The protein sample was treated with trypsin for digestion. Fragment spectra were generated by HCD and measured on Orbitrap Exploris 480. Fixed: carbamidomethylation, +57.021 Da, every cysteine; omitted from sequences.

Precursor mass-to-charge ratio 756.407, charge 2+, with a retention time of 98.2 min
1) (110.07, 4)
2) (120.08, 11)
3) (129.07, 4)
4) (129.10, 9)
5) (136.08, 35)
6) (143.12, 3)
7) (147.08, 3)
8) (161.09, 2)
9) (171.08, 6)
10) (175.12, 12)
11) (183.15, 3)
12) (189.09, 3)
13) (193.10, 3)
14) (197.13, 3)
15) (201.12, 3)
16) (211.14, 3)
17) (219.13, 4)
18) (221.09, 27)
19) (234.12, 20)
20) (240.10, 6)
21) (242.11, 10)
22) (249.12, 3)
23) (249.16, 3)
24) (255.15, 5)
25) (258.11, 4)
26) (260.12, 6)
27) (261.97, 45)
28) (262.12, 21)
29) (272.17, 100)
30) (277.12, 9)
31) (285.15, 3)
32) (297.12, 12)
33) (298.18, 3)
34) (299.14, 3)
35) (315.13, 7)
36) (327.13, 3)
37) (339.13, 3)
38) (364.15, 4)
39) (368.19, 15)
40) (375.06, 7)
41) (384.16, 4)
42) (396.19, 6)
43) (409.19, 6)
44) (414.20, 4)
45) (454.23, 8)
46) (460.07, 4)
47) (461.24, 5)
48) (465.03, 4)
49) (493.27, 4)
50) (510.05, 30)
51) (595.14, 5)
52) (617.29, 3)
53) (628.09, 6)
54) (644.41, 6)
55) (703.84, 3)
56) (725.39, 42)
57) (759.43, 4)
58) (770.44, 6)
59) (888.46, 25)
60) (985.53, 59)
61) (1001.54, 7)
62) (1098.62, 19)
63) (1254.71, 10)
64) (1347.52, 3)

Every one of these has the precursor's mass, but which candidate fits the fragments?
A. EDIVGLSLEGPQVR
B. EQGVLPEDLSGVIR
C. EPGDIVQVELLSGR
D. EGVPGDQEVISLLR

B, EQGVLPEDLSGVIR. Series b and y, matched ions: 1 for A, 10 for B, 1 for C and 1 for D.

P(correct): 0.99
Assignments: 175.12 -> y1, 644.41 -> y6, 759.43 -> y7, 985.53 -> y9, 493.27 -> y9(2+), 1098.62 -> y10, 1254.71 -> y12, 258.11 -> b2, 315.13 -> b3, 414.20 -> b4, 240.10 -> b2-18, 297.12 -> b3-18, 396.19 -> b4-18, 285.15 -> internal-QGV